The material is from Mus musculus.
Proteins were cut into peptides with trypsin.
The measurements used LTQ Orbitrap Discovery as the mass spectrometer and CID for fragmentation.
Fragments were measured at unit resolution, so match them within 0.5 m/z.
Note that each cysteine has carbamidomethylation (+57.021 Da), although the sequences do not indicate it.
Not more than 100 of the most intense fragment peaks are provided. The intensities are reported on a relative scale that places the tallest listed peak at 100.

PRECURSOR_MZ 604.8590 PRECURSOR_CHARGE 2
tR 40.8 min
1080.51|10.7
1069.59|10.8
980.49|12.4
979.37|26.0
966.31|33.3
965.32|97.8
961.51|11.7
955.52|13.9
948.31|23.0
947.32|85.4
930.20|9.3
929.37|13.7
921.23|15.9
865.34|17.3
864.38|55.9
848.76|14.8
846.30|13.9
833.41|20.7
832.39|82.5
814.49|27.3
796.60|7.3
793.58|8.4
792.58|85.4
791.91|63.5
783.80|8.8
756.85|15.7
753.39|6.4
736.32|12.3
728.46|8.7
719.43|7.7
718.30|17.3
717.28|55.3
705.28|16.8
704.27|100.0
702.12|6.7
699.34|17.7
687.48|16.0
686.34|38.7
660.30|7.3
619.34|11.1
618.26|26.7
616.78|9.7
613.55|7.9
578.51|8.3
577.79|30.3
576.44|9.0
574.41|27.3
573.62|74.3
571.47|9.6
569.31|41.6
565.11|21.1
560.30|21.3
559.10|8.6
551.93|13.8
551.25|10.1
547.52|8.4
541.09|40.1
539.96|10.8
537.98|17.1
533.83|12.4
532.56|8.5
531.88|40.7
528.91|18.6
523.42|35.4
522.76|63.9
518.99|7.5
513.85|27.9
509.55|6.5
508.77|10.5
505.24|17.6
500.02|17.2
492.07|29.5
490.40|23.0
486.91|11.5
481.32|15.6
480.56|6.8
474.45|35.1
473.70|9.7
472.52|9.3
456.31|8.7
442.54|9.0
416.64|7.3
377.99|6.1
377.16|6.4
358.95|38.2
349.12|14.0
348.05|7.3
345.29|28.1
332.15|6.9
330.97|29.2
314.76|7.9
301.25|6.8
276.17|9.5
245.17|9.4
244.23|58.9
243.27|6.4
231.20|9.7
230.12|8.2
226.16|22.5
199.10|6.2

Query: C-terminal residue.
K, lysine.

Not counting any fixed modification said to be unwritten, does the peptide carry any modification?
No modifications to list.

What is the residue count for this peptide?
11 residues.

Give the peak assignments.
230.12 = b_3; 244.23 = y_2; 349.12 = a_4; 358.95 = b_4-H2O or b_7++; 377.16 = b_4; 416.64 = y_7++; 490.40 = y_8++; 492.07 = y_4; 505.24 = b_5; 531.88 = b_10++ or y_9-H2O++; 541.09 = y_9++; 569.31 = y_10++; 618.26 = b_6; 619.34 = b_6 13C; 699.34 = b_7-H2O; 704.27 = y_6; 705.28 = y_6 13C; 717.28 = b_7; 718.30 = b_7 13C; 832.39 = y_7; 833.41 = y_7 13C; 846.30 = b_8-H2O; 864.38 = b_8; 865.34 = b_8 13C; 947.32 = b_9-H2O; 948.31 = b_9-H2O 13C; 961.51 = y_8-H2O; 965.32 = b_9; 966.31 = b_9 13C; 979.37 = y_8; 980.49 = y_8 13C; 1080.51 = y_9

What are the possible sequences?
AGTFKLVFTPK
P(correct): 0.99

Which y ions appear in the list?
y2, y4, y6, y7, y8, y9 and y10.

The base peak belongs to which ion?
The ion y_6 gives the peak at m/z 704.27; it corresponds to the last 6 residues (LVFTPK), charge 1+.

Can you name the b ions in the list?
b3, b4, b5, b6, b7, b8 and b9.